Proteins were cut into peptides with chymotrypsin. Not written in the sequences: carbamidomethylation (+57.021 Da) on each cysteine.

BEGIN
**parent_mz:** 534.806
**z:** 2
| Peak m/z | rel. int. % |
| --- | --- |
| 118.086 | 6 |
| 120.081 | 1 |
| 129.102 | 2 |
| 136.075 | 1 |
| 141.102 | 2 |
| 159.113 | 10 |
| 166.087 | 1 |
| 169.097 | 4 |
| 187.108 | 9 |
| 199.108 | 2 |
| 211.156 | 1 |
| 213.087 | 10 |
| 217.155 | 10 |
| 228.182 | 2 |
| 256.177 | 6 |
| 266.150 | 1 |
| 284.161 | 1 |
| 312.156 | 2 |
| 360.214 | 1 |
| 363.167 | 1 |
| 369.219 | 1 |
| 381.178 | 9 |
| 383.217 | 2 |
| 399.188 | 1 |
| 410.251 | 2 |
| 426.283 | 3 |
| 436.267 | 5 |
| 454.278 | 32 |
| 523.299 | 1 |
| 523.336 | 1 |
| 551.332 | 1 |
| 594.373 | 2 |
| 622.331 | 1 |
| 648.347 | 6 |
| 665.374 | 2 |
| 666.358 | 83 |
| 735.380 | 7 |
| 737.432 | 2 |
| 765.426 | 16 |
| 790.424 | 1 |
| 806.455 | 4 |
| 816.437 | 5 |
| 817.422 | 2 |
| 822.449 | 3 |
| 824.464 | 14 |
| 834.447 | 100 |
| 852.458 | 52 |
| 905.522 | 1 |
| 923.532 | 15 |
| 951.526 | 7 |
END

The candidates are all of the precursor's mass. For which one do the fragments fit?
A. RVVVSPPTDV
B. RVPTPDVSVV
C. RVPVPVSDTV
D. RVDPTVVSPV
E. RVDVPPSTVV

RVPTPDVSVV, option B.

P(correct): 0.99
Assigned peaks:
* 834.447 = b8-H2O
* 666.358 = b6
* 852.458 = b8
* 454.278 = b4
* 765.426 = b7
* 923.532 = a9
* 824.464 = a8
* 213.087 = internal-PD
* 217.155 = y2
* 159.113 = internal-VS-CO
* 187.108 = internal-VS
* 951.526 = b9
* 256.177 = b2
* 118.086 = y1
* 648.347 = b6-H2O
* 436.267 = b4-H2O
* 169.097 = internal-VS-H2O
* 426.283 = a4
* 312.156 = internal-PDV
* 228.182 = a2
* 383.217 = b7^2+
* 737.432 = a7
* 199.108 = internal-PT
* 399.188 = internal-PDVS
* 523.336 = a5
* 551.332 = b5